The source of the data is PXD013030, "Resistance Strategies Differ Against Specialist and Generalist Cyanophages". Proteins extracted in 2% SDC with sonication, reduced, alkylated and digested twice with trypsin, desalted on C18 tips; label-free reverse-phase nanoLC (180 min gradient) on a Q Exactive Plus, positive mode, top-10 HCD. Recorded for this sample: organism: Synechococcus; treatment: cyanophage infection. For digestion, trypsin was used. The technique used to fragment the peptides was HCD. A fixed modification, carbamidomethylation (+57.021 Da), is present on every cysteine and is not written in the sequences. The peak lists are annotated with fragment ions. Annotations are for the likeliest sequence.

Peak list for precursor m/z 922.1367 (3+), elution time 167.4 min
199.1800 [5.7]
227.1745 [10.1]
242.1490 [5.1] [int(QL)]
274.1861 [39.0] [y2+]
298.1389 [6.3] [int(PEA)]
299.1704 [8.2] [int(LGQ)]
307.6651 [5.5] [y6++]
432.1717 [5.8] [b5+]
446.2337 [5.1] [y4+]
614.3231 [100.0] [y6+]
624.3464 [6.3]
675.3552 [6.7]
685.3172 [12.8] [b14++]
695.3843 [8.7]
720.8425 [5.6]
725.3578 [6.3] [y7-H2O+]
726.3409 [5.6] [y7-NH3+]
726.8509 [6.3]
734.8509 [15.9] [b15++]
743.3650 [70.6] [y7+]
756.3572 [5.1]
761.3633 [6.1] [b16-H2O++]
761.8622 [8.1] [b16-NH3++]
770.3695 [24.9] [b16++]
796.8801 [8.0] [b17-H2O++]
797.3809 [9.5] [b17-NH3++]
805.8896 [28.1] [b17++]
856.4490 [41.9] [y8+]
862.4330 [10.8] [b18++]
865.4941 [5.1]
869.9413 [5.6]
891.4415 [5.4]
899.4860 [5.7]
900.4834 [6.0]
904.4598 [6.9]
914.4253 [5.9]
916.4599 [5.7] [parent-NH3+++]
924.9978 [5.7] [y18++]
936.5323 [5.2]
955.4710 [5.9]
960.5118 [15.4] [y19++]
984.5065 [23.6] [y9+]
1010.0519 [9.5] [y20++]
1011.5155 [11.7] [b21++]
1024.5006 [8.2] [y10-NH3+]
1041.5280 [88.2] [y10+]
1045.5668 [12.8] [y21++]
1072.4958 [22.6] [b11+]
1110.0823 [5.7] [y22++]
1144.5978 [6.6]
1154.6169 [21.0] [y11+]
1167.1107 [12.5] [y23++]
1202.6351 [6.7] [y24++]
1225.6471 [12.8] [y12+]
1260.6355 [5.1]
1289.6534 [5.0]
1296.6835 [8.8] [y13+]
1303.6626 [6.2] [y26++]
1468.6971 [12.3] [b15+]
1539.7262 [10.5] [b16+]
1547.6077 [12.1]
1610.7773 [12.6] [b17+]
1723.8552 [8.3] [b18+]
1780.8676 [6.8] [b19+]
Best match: SASDANEAVARPEAVAALGQLEPAGDVR
Confidence in the match: very high
Modifications: none | Elemental formula: C115H190N36O43 | Matched intensity: 85% | Bond coverage: 20 of 27 | Residues whose order the peaks leave open: S1-A2, S3-D4, P12-A14, P23-A24, G25-D26, V27-R28